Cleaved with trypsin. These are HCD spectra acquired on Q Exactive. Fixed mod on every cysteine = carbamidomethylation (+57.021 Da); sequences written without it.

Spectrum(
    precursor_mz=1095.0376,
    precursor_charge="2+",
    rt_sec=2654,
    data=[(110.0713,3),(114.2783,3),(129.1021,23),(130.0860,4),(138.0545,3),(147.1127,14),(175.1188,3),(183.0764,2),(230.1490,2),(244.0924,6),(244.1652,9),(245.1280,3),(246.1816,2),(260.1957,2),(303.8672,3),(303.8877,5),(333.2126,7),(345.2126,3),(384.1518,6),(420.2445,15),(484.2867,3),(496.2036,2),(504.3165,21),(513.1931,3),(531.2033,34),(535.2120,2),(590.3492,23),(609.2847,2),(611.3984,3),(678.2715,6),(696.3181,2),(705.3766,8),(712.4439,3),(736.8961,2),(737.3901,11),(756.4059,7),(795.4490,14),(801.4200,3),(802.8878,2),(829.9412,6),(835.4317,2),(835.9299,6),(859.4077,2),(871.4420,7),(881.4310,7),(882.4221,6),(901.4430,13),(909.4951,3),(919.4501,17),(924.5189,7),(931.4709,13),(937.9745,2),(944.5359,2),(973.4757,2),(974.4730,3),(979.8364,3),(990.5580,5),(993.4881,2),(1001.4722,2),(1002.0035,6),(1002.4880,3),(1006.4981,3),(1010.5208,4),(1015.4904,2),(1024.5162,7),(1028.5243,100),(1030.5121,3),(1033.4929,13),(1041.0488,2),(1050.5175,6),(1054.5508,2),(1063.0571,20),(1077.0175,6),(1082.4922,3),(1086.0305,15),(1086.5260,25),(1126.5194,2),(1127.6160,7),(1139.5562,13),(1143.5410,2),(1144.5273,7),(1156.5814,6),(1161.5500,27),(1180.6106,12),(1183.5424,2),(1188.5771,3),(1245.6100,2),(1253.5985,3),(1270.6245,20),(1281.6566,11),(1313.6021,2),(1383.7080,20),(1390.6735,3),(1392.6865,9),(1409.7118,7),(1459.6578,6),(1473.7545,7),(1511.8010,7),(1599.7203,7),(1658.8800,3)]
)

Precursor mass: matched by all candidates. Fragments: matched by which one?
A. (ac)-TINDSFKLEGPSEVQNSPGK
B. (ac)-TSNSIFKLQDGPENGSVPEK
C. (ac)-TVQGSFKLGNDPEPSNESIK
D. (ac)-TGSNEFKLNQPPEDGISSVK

(D)
Series b and y, matched ions: 3 for A, 2 for B, 3 for C and 21 for D.

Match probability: 99%
Peak labels: [(1028.5243, "y10"), (531.2033, "b5"), (1161.5500, "b10"), (1086.5260, "prec-NH3++"), (590.3492, "y6"), (129.1021, "y1-H2O"), (1270.6245, "y12"), (1383.7080, "y13"), (919.4501, "b8"), (1086.0305, "prec-H2O++"), (420.2445, "y4"), (147.1127, "y1"), (1033.4929, "b9"), (901.4430, "b8-H2O"), (931.4709, "y9"), (1139.5562, "y11-NH3"), (705.3766, "y7"), (1511.8010, "y14"), (333.2126, "y3"), (756.4059, "y14++"), (1144.5273, "b10-NH3"), (1599.7203, "b14"), (678.2715, "b6"), (1156.5814, "y11"), (244.0924, "internal NE"), (384.1518, "b4-H2O"), (829.9412, "y15++"), (1010.5208, "y10-H2O"), (130.0860, "y1-NH3"), (484.2867, "internal KLNQ"), (513.1931, "b5-H2O"), (1253.5985, "y12-NH3"), (1658.8800, "y15"), (183.0764, "b2-H2O"), (1143.5410, "b10-H2O"), (496.2036, "internal PPEDG"), (246.1816, "y2"), (1015.4904, "b9-H2O"), (609.2847, "internal PPEDGI")]